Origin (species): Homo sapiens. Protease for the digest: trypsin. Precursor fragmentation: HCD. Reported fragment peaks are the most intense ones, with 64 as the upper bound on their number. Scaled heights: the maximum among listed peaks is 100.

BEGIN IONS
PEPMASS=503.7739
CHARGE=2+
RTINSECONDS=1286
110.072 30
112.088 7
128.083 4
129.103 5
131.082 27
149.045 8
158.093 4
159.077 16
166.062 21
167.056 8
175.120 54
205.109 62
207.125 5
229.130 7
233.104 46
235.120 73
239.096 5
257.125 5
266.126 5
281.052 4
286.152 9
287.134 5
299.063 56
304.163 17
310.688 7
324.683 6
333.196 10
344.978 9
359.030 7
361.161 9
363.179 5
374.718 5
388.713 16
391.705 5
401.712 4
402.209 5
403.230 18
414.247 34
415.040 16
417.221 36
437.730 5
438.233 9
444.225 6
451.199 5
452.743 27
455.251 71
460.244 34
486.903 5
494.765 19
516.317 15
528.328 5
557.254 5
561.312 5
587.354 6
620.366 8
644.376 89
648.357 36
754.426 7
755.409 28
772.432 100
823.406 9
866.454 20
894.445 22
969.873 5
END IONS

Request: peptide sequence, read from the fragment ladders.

Precursor m/z = 503.7739, charge = 2+, neutral mass = 1005.533 Da.

The y series is read from the C-terminus and starts from water plus a proton (19.018):
y1 175.120: +156.102 = R
y2 304.163: +129.043 = E
y3 403.230: +99.067 = V
y4 516.317: +113.087 = L/I
y5 587.354: +71.037 = A
y6 644.376: +57.022 = G
y7 772.432: +128.056 = Q
Whole peptide (MH+) minus the last y ion: 234.11 = a gap, perhaps A + Y, or F + S, or H + P

b series, read from the N-terminus, starting from a proton (1.007):
b2 235.120: +234.113 = a gap, perhaps A + Y, or F + S, or H + P
b3 363.179: +128.059 = Q

From these steps alone: [gap 234.113]QGALVER. Read L as L or I.

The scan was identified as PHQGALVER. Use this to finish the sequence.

PH weighs 234.112, for the gap of 234.113.
The peptide's calculated mass is 1005.536 Da.

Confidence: 99%
Fragment annotation: y7+ 772.432, y6+ 644.376, b2+ 235.120, y8++ 455.251, y1+ 175.120, imm. H 110.072, y7-NH3+ 755.409, y3+ 403.230, y2+ 304.163, y4+ 516.317, y2-H2O+ 286.152, y7-H2O+ 754.426, imm. R-NH3 112.088, y5+ 587.354, y2-NH3+ 287.134, b3+ 363.179, HQ internal 266.126, QGA internal 257.125, a2+ 207.125, y1-NH3+ 158.093